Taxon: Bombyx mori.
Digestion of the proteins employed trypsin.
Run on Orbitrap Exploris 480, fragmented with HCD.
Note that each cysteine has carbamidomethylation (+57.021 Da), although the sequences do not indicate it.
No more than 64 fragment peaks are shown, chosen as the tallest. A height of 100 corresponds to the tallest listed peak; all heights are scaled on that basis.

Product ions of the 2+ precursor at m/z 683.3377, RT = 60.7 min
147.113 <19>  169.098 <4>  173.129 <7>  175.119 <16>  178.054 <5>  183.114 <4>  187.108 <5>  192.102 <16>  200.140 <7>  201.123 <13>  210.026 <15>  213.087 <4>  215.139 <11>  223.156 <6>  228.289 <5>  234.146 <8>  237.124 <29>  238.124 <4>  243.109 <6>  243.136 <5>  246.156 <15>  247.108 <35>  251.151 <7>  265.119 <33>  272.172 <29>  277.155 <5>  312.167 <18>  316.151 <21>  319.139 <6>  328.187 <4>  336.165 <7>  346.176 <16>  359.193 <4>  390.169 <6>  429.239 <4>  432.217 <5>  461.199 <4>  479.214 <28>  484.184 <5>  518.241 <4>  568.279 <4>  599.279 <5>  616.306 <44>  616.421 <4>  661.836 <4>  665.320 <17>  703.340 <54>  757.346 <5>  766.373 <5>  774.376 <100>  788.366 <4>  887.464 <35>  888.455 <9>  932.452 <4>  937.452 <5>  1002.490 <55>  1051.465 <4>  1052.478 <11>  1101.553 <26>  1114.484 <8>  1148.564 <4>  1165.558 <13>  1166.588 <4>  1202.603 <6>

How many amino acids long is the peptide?
Residues: 13.

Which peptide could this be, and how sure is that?
YTVDIASPSGEAR 0.99

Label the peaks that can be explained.
TV-CO internal 173.129
y_1 175.119
TV-H2O internal 183.114
TV internal 201.123
a_2 237.124
a_2 13C 238.124
y_2 246.156
b_2-H2O 247.108
b_2 265.119
TVD internal 316.151
VDI internal 328.187
b_3-H2O 346.176
y_4 432.217
b_4-H2O 461.199
b_4 479.214
y_6-NH3 599.279
y_6 616.306
y_7 703.340
y_8-NH3 757.346
y_8 774.376
y_9 887.464
y_10 1002.490
y_11 1101.553
y_12 1202.603

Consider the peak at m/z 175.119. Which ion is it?
The m/z 175.119 peak is y_1, meaning the last residue (R), charge 1+.

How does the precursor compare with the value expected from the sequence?
Calc. m/z 683.3359, error +2.7 ppm.